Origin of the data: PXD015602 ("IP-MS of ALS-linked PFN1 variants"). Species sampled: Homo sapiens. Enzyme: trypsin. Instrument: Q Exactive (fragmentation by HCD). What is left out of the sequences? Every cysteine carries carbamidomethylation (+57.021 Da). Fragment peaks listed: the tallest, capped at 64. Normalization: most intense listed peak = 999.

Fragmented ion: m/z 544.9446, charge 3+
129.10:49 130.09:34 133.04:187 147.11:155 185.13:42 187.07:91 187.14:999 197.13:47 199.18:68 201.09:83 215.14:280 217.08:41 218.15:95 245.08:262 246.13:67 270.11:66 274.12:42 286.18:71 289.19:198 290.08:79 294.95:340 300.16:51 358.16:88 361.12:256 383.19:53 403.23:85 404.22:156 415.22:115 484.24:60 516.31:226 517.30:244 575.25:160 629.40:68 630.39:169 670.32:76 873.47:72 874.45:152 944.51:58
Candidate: TIAECLADELIN(deam)AAK, moderate / TIAECLADELINAAK isolated at M+1, very weak
Protein match: Small ribosomal subunit protein uS7 (RPS5, P46782)
Protein's organism: Homo sapiens
Observed mass: 1631.812 Da
Labelled peaks for the leading candidate:
147.11	y(1)
218.15	y(2)
289.19	y(3)
404.22	y(4)
517.30	y(5)
630.39	y(6)
874.45	y(8)
215.14	b(2)
286.18	b(3)
415.22	b(4)
575.25	b(5)
129.10	y(1)-H2O
130.09	y(1)-NH3
197.13	b(2)-H2O
670.32	b(6)-H2O
187.14	a(2)
185.13	internal IA
187.07	internal AD
201.09	internal AE
217.08	internal DE-CO
245.08	internal DE
246.13	internal CL-CO
274.12	internal CL
290.08	internal EC
300.16	internal LAD
358.16	internal DEL
361.12	internal AEC
133.04	imm. C(cam)